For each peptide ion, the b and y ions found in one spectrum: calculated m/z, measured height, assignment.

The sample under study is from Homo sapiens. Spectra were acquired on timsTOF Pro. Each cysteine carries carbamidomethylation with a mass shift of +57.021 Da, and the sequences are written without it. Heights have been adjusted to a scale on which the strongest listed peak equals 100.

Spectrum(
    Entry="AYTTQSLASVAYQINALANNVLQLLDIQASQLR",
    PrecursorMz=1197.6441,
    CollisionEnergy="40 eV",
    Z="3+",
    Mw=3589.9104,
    peak_mz=[288.203,336.155,416.262,503.294,565.262,574.331,642.867,652.294,702.389,765.378,815.473,836.415,862.986,923.447,930.500,955.047,1022.515,1043.584,1047.587,1093.552,1104.129,1156.668,1168.158,1256.616,1284.727,1285.208],
    rel_int=[62,20,63,30,100,59,55,44,47,30,22,39,52,42,53,39,52,33,42,24,45,41,35,46,32,54],
    annotation=["y2","b3","y3","y4","b5","y5","y11^2","b6","y6","b7","y7","b8","y15^2","b9","y8","y17^2","b10","y9","y19^2","b11","y20^2","y10","y21^2","b12","y11","y23^2"]
)

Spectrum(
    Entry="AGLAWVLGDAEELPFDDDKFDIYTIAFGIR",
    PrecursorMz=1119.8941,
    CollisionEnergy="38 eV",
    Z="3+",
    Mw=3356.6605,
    peak_mz=[242.150,313.187,492.293,563.330,598.335,711.419,768.440,883.467,954.504,1017.004,1153.037,1168.636,1238.108,1295.621,1324.132],
    rel_int=[65,50,69,58,67,73,88,60,14,100,7,26,60,76,20],
    annotation=["b3","b4","y4","y5","b6","b7","b8","b9","b10","y17^2","b21^2","y10","y21^2","y22^2","y23^2"]
)

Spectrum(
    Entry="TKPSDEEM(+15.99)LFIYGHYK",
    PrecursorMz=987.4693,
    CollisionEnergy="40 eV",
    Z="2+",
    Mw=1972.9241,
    peak_mz=[447.235,504.257,529.262,667.320,780.404,927.472,934.382,1040.556,1187.592],
    rel_int=[68,49,31,89,100,42,34,39,40],
    annotation=["y3","y4","b5","y5","y6","y7","b8","y8","y9"]
)

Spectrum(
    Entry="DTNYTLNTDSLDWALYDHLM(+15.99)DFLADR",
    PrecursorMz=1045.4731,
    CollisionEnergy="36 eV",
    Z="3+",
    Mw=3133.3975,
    peak_mz=[331.125,474.267,494.188,595.236,708.320,736.362,822.363,891.419,923.411,1005.475,1048.991,1133.541,1157.028,1214.050,1238.554,1248.568,1270.592,1321.116],
    rel_int=[90,100,76,84,60,19,66,14,23,38,13,12,44,41,32,41,24,31],
    annotation=["b3","y4","b4","b5","b6","y6","b7","y14^2","b8","y16^2","y17^2","y9","y19^2","y20^2","b11","y10","y21^2","y22^2"]
)

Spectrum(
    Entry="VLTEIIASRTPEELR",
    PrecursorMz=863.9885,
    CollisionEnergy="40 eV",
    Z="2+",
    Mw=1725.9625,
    peak_mz=[288.203,417.246,443.250,556.334,643.341,669.418,744.389,827.487,983.588],
    rel_int=[100,88,88,90,49,58,52,84,61],
    annotation=["y2","y3","b4","b5","y5","b6","y6","b8","b9"]
)